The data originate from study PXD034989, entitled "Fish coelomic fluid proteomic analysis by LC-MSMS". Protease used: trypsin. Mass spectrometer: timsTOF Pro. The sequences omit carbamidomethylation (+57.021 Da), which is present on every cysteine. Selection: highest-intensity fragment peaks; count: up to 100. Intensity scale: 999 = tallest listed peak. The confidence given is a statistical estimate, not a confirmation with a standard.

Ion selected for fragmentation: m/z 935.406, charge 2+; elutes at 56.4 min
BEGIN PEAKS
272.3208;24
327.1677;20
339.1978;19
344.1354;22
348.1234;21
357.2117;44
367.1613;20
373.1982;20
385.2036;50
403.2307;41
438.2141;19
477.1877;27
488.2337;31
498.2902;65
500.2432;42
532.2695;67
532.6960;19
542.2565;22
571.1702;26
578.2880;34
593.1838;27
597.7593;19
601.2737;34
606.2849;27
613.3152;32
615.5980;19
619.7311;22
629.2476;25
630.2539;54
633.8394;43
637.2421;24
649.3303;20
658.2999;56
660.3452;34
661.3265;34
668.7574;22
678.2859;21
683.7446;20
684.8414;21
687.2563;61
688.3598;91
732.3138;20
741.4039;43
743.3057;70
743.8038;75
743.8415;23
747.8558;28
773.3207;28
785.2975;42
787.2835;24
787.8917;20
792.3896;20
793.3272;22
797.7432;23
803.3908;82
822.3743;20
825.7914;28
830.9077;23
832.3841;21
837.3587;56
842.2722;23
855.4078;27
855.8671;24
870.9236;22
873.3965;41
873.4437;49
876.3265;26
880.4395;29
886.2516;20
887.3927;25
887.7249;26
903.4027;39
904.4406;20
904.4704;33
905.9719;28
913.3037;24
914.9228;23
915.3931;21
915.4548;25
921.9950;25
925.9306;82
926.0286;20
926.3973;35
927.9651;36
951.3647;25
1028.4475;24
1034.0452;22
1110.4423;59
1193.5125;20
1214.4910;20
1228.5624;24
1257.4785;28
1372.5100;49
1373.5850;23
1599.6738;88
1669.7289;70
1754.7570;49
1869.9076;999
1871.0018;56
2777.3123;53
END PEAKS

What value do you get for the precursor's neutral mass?
M = (m/z − 1.00728) × 2 = 1868.797 Da.

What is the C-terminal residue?
Residue: arginine (R).

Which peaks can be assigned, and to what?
{"a4": 357.2117, "b4": 385.2036, "y3": 403.2307, "b5": 498.2902, "y4": 532.2695, "b6": 613.3152, "y10++": 629.2476, "y6": 688.3598, "y12++": 743.3057, "y12++ iso1": 743.8038, "y7": 803.3908, "p-CH4SO++": 903.4027, "p-H2O++": 926.3973, "y9": 1110.4423, "y10": 1257.4785, "y11": 1372.5100, "y14": 1669.7289}

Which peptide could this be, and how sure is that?
EAALIDM[+15.9949]M[+15.9949]CDGVEDLR
Probability: 99%
Close rivals: none in contention